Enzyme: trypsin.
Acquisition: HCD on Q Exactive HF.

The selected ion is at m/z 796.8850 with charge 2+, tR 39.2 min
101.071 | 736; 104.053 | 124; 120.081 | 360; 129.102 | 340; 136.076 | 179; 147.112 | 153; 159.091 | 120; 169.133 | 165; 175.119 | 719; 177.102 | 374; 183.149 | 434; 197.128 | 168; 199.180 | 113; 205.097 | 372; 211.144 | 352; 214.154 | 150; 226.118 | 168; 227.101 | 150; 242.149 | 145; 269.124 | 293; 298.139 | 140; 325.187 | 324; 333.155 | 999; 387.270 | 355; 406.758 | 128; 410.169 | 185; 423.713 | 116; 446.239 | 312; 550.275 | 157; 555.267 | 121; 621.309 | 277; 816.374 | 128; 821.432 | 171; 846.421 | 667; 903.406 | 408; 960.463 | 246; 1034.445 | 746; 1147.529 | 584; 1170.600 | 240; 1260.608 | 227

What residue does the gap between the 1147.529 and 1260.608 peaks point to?
With a residue mass of 113.084, leucine or isoleucine (L/I) matches the gap of 113.079.

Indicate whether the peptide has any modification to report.
None to report.

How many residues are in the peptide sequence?
13 amino acid residues.

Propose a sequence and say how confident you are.
GFQIIMSNFNHER
Est. probability: 0.99

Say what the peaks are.
y1+: 175.119
y4+: 555.267
y6+: 816.374
y7+: 903.406
y8+: 1034.445
y9+: 1147.529
y10+: 1260.608
b2+: 205.097
b3+: 333.155
b4+: 446.239
a2+: 177.102
QI-CO internal: 214.154
QI internal: 242.149
Imm-Q: 101.071
Imm-M: 104.053
Imm-F: 120.081